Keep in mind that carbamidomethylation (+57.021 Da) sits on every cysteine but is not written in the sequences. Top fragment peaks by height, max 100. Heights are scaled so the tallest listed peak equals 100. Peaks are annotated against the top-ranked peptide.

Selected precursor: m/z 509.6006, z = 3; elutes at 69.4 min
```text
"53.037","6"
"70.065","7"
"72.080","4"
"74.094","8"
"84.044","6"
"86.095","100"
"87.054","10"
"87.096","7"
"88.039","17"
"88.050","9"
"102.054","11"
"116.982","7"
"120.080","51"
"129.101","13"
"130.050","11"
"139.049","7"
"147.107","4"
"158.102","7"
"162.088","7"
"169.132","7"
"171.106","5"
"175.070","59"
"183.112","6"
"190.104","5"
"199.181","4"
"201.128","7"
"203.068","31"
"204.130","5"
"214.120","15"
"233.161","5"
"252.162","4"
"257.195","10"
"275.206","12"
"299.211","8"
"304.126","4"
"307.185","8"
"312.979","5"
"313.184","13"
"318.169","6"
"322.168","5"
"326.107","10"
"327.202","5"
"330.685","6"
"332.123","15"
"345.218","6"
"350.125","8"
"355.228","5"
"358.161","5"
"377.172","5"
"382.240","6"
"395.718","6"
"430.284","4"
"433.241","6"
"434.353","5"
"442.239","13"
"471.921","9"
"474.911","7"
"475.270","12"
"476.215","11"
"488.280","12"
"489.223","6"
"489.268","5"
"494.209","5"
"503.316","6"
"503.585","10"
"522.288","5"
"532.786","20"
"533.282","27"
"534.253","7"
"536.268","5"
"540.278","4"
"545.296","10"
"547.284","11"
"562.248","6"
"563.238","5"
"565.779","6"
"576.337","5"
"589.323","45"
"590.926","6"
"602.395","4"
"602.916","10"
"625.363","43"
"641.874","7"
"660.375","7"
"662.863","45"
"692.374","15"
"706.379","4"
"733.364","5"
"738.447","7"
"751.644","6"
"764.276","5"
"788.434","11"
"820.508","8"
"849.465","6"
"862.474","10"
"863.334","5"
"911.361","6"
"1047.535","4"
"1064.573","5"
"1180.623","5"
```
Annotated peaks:
275.206  y2 +KK
503.316  y4 +LD
252.162  y4^2
382.240  y6^2 +FI
820.508  y7 +G
475.270  y8^2 +E
1064.573  y9 +D
532.786  y9^2
589.323  y10^2 +L
662.863  y11^2 +F
706.379  y12^2 +S
203.068  b2 +DS
911.361  b8
1047.535  y9-NH3
332.123  b3-H2O
88.039  a1
175.070  a2
503.585  precursor-H2O^3
358.161  internal-LDE
489.268  internal-FILD
84.044  Imm-E-H2O
86.095  Imm-L/I
102.054  Imm-E
120.080  Imm-F
Peptide call: DSFLDEGFILDKK [probable]
PTMs: none; Formula: C70H107N15O23; Monoisotopic mass: 1525.7664 Da; Precursor mass error: +8.9 ppm; Cleavages seen: 10 of 12; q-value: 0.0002; Observed mass: 1525.780 Da; Order taken from the database: L10-D11

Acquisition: The biological material was derived from Morus alba. Sample conditions: material: suspension culture cells; extract: total protein, phenol extraction, tryptic digest. Peptides were generated by digestion with trypsin. Setup: 6550 iFunnel Q-TOF LC/MS, CID.